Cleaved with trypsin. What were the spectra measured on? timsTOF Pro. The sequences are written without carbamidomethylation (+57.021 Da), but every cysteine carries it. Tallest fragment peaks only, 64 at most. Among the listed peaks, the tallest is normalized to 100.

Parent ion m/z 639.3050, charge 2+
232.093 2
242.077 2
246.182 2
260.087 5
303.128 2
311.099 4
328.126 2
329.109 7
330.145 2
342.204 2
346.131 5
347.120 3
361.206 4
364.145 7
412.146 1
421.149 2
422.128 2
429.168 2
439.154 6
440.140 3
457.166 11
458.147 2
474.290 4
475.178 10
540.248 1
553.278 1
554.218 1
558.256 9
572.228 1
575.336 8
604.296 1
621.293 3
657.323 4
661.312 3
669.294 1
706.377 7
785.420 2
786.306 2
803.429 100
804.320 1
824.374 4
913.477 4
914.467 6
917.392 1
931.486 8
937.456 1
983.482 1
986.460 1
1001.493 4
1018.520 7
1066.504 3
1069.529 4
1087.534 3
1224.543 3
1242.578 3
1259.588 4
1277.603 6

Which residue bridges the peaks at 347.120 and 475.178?
Spacing 128.058 -> glutamine (Q), residue mass 128.059.

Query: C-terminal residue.
K = lysine.

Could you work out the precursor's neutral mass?
Neutral mass: 1276.595 Da; formula: (m/z − 1.00728) × 2.

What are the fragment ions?
246.182 (y2 +VK), 361.206 (y3 +D), 474.290 (y4 +L), 575.336 (y5 +T), 706.377 (y6 +M), 803.429 (y7 +P), 931.486 (y8 +Q), 1018.520 (y9 +S), 553.278 (y10^2 +S), 260.087 (b3 +DGS), 347.120 (b4 +S), 475.178 (b5 +Q), 572.228 (b6 +P), 804.320 (b8 +MT), 917.392 (b9 +L), 785.420 (y7-18), 913.477 (y8-18), 914.467 (y8-17), 1001.493 (y9-17), 1087.534 (y10-18), 242.077 (b3-18), 329.109 (b4-18), 457.166 (b5-18), 458.147 (b5-17), 554.218 (b6-18), 786.306 (b8-18), 232.093 (a3), 1277.603 (p), 303.128 (internal SSQ), 330.145 (internal PMT), 558.256 (internal PMTLD), 657.323 (internal PMTLDV)

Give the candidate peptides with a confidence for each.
{"DGSSQPMTLDVK": 0.99}
Likely interfering peptide: IVEIYGPESSGK/2 at m/z 639.83, with 661.312 (y7), 824.374 (y8), 937.456 (y9), 1066.504 (y10)